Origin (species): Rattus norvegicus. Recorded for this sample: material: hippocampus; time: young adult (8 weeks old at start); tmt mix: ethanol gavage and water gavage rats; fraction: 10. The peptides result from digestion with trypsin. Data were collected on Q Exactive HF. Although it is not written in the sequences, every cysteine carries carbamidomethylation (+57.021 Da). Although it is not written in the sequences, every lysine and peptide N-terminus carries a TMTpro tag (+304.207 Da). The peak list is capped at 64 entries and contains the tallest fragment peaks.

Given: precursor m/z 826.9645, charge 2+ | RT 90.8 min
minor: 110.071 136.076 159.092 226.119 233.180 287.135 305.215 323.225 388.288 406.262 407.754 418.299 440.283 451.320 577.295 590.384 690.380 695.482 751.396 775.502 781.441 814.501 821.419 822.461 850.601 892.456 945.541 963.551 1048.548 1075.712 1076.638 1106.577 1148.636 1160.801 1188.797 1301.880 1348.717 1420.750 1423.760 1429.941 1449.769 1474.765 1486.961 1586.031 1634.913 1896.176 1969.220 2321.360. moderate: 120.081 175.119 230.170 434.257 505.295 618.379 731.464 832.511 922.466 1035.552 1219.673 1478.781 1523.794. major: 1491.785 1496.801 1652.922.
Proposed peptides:
1. EAIITMISSVER - high
Modified residues: only the fixed ones
Precursor mass error: +0.3 ppm
Order not shown by the fragments: S8-E11
Identified fragments: 175.119 y1 | 287.135 y2-NH3 | 305.215 tag ion | 406.262 a1 | 434.257 b1 | 505.295 b2 | 577.295 y5 | 590.384 a3 | 618.379 b3 | 690.380 y6 | 731.464 b4 | 814.501 b5-H2O | 821.419 y7 | 832.511 b5 | 922.466 y8 | 945.541 b6-H2O | 963.551 b6 | 1035.552 y9 | 1076.638 b7 | 1148.636 y10 | 1219.673 y11 | 1652.922 prec